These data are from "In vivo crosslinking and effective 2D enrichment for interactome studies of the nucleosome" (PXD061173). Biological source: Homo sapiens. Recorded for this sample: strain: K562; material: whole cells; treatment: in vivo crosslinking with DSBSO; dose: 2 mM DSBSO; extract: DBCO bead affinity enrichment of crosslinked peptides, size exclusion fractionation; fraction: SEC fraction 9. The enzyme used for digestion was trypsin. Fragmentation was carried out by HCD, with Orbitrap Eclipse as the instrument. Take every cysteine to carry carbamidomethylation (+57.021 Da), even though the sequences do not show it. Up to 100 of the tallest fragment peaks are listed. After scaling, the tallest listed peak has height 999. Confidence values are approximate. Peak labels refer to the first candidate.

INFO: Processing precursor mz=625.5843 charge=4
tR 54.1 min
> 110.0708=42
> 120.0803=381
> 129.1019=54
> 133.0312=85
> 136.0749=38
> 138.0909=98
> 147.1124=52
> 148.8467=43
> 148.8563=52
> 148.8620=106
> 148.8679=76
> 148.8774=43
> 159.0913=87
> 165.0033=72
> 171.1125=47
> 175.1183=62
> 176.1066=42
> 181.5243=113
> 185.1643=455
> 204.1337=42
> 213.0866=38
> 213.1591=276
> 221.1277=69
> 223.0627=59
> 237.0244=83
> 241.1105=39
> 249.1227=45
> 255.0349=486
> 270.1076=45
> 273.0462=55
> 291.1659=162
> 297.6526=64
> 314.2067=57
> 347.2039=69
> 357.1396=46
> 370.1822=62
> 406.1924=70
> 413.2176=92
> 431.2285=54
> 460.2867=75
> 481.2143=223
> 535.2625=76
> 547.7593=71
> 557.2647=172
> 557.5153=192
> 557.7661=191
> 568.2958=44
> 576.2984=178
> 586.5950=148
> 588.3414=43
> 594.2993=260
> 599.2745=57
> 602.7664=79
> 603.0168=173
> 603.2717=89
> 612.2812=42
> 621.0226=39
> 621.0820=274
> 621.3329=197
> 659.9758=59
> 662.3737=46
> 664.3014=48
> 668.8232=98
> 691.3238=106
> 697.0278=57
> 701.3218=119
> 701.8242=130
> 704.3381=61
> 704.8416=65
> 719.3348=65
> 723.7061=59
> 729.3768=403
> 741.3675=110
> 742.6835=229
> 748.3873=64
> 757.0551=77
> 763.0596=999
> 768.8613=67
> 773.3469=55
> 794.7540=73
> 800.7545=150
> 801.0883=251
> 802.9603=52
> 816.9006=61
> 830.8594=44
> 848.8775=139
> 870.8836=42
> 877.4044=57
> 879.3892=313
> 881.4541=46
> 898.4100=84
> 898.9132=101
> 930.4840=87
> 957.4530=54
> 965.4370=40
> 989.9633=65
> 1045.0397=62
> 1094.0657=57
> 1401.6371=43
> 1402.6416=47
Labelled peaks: {"129.1019": "y1-H2O", "147.1124": "y1", "159.0913": "imm W", "185.1643": "a2", "204.1337": "y2", "213.1591": "b2", "291.1659": "y3", "314.2067": "b3", "406.1924": "y4", "576.2984": "y6", "621.0820": "precursor-H2O++++", "621.3329": "precursor-NH3++++", "691.3238": "y7", "697.0278": "y19+++", "729.3768": "y20+++", "763.0596": "y21+++", "800.7545": "y22+++", "801.0883": "y22+++ 13C", "802.9603": "b15-H2O++", "816.9006": "y15++", "877.4044": "y8", "930.4840": "y17++", "1045.0397": "y19++"}
Suggested sequence: VLTPTQVKNRPTSISWDGLDSGK, 0.99
PTMs: none; Formula: C109H179N31O36; Error: -1.9 ppm; Bonds covered: 13 of 22; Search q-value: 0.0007; Taxon: Homo sapiens; Order not shown by the fragments: T5-Q6, V7-K8, N9-S15, G18-L19